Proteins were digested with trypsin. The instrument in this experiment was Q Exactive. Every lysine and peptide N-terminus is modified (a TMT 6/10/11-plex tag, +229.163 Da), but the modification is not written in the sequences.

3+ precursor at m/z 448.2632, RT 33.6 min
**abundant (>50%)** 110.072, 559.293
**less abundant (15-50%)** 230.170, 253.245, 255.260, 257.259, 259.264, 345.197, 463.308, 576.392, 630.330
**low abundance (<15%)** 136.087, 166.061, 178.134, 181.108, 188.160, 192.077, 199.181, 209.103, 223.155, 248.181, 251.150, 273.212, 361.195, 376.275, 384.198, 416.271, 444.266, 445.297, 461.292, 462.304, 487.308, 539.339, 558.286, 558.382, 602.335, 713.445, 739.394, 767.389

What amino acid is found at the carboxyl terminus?
Lysine [K].

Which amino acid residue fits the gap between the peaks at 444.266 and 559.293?
The gap equals 115.027 and corresponds to aspartate (D), which has a residue mass of 115.027.

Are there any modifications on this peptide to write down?
No.

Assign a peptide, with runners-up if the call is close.
DVDAHLSK [99%]

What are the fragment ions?
376.28: y(1)
463.31: y(2)
576.39: y(3)
713.45: y(4)
345.20: b(1)
444.27: b(2)
559.29: b(3)
630.33: b(4)
767.39: b(5)
384.20: b(5)++
445.30: y(2)-H2O
223.16: y(2)-H2O++
558.38: y(3)-H2O
416.27: a(2)
602.34: a(4)
739.39: a(5)
181.11: internal-AH-CO
209.10: internal-AH
251.15: internal-HL
110.07: imm(H)
230.17: intact tag